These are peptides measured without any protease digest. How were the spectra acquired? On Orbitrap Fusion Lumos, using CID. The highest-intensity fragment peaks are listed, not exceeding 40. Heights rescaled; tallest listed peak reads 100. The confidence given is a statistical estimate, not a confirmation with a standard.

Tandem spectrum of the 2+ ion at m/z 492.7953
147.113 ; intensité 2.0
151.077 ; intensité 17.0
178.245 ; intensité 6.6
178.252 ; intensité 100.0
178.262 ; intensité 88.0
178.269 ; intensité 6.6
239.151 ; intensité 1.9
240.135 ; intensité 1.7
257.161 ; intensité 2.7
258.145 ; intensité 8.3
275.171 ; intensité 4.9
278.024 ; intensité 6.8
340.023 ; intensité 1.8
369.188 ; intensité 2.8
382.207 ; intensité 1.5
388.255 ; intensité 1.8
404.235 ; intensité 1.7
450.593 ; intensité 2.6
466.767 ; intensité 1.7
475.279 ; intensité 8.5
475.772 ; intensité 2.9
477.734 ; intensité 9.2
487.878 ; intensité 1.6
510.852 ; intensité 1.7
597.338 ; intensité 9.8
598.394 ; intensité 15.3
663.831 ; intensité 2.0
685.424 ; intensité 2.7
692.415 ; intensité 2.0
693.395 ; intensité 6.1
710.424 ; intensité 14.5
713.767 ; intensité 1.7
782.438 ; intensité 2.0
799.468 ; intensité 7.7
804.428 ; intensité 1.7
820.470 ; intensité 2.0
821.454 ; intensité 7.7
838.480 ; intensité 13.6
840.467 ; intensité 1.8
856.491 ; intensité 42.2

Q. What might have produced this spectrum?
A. KGNSPLLQK
Assignment confidence: 0.99

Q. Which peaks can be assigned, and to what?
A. 147.113 (y(1)), 257.161 (y(2)-H2O), 258.145 (y(2)-NH3), 275.171 (y(2)), 369.188 (b(4)-H2O), 388.255 (y(3)), 597.338 (b(6)), 598.394 (y(5)), 685.424 (y(6)), 692.415 (b(7)-H2O), 693.395 (b(7)-NH3), 710.424 (b(7)), 782.438 (y(7)-NH3), 799.468 (y(7)), 820.470 (b(8)-H2O), 821.454 (b(8)-NH3), 838.480 (b(8)), 856.491 (y(8))

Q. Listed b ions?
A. b6, b7 and b8.

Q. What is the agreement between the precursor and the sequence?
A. m/z calculated: 492.7955. Resulting error: -0.3 ppm.

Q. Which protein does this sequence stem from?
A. Activating signal cointegrator 1 complex subunit 2 (ASCC2, Q9H1I8), residues 170 to 178.